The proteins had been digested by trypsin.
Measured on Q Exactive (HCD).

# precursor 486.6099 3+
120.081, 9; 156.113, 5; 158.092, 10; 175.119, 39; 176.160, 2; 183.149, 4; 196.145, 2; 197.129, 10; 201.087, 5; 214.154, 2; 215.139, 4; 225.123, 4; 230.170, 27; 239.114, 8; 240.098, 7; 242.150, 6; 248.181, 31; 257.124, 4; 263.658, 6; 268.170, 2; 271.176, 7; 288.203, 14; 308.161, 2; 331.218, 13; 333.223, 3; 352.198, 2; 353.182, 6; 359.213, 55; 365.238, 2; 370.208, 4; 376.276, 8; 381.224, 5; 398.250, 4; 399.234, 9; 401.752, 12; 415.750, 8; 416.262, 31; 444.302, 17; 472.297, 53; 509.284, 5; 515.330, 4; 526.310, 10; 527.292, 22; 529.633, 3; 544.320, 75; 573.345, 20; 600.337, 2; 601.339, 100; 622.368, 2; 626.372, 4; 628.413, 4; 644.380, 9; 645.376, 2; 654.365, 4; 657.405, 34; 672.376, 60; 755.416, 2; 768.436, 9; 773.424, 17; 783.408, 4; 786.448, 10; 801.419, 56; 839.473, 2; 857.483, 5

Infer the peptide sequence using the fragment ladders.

Given a precursor m/z of 486.6099 and a charge of 3+, the neutral mass equals 1456.808 Da.

y series, reading in from the C-terminus, initial value water plus a proton (19.018):
y1 175.119: +156.101 = R
y2 288.203: +113.084 = L/I
y3 416.262: +128.059 = Q
y4 544.320: +128.058 = Q
y5 657.405: +113.085 = L/I
y6 786.448: +129.043 = E
y7 857.483: +71.035 = A
Gap from the last y ion to MH+: 600.33 = an open gap

b ladder (N-terminus first), start = proton (1.007):
b1 359.213: +358.206 = E with the terminal +229.16
b2 472.297: +113.084 = L/I
b3 601.339: +129.042 = E
b4 672.376: +71.037 = A
b5 801.419: +129.043 = E

Match: [TMT6plex]-ELEAEIQQLR, calculated mass 1456.809 Da. Caveat: nothing in these steps tells L from I.

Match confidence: confident
Fragment matches: 158.092: y1-17, 175.119: y1, 201.087: internal EA, 214.154: internal IQ-28, 230.170: cleaved tag, 242.150: internal IQ, 257.124: internal QQ, 271.176: y2-17, 288.203: y2, 331.218: a1, 359.213: b1, 370.208: internal IQQ, 398.250: y3-18, 399.234: y3-17, 416.262: y3, 444.302: a2, 472.297: b2, 526.310: y4-18, 527.292: y4-17, 544.320: y4, 573.345: a3, 601.339: b3, 644.380: a4, 654.365: b4-18, 657.405: y5, 672.376: b4, 768.436: y6-18, 773.424: a5, 783.408: b5-18, 786.448: y6, 801.419: b5, 839.473: y7-18, 857.483: y7